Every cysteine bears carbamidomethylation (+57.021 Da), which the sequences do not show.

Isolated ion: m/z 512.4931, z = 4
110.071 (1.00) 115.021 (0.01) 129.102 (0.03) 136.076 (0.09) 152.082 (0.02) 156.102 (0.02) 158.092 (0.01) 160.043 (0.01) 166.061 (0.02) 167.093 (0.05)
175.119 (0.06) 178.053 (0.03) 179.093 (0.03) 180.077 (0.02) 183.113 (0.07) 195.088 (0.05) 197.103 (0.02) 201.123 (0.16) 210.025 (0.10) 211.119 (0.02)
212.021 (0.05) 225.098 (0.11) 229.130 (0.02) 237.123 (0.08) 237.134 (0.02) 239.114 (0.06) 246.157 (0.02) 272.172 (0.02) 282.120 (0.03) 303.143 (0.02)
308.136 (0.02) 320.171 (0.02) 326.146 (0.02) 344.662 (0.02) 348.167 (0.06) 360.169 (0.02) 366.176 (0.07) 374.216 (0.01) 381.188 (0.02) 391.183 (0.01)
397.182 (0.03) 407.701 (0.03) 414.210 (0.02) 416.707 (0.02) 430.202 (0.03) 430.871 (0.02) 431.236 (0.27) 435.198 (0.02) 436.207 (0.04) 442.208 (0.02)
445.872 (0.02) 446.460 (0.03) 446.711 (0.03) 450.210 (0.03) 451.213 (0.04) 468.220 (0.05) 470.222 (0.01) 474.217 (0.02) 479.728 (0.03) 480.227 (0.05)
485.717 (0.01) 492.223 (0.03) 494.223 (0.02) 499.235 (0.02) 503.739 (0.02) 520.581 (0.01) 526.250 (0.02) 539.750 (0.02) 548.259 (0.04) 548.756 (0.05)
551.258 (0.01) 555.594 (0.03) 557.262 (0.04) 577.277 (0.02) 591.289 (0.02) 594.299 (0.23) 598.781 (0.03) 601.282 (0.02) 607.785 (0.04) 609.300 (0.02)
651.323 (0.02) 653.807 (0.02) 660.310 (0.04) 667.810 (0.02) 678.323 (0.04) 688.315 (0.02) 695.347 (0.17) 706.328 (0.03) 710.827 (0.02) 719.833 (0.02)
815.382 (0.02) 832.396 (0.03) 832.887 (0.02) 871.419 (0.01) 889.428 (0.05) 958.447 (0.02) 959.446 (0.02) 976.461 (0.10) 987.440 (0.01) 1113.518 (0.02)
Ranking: {"EVHSGVSHTHSGHTYGQAR": "99%"}
PTMs: none
Calculated monoisotopic mass: 2045.9416 Da
Precursor error: +0.8 ppm
Share of listed intensity explained: 74%
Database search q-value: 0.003
Source protein: Filaggrin-2 (FLG2, Q5D862)
Residues: 2112-2130
Taxon: Homo sapiens
Order not shown by the fragments: E1-H3, S4-V6
Annotated peaks: 110.071 -> Imm-H; 431.236 -> y4; 594.299 -> y5; 695.347 -> y6; 201.123 -> a2; 225.098 -> internal HS; 976.461 -> y9; 136.076 -> Imm-Y; 366.176 -> b3; 175.119 -> y1; 239.114 -> internal HT; 348.167 -> b3-H2O; 889.428 -> y8; 167.093 -> internal GH-CO; 195.088 -> internal GH; 548.756 -> y10-H2O^2+ isotope; 480.227 -> y13^3+; 436.207 -> y8-H2O^2+; 607.785 -> y11^2+; 678.323 -> b7-H2O; 557.262 -> y10^2+; 548.259 -> y10-H2O^2+; 451.213 -> y12^3+; 407.701 -> y7-H2O^2+; 598.781 -> y11-H2O^2+; 282.120 -> internal HSG; 492.223 -> b5-H2O; 479.728 -> y9-H2O^2+; 710.827 -> y13-H2O^2+; 591.289 -> b6-H2O; 959.446 -> y9-H2O isotope; 197.103 -> internal HS-CO; 958.447 -> y9-H2O; 667.810 -> b13-H2O^2+; 1113.518 -> y10; 246.157 -> y2; 308.136 -> internal SHT-H2O; 832.887 -> y16-NH3^2+; 229.130 -> y2-NH3; 577.277 -> y5-NH3; 416.707 -> y7^2+; 211.119 -> internal HT-CO; 414.210 -> y4-NH3; 609.300 -> b6; 719.833 -> y13^2+; 435.198 -> b4-H2O; 381.188 -> internal VHSG; 237.134 -> internal VH; 326.146 -> internal SHT; 815.382 -> b8-H2O; 871.419 -> y8-H2O; 158.092 -> y1-NH3; 374.216 -> y3

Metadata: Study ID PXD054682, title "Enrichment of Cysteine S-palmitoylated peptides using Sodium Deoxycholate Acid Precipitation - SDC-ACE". Species listed for the study: Acyrthosiphon pisum and Mus musculus. Experimental condition: material: tissue membrane protein fraction (pooled TMT mix of six tissues); tmt channels: kidney, heart, brain, liver, brown adipose tissue, white adipose tissue (2 replicates each), tissue mixture; extract: SDC-ACE enriched de-palmitoylated peptides; method: TMTpro labelling, high pH RP fractionation, Orbitrap Exploris 480, HCD; fraction: high pH fraction 02. The proteins were cleaved with trypsin. The technique used to fragment the peptides was HCD.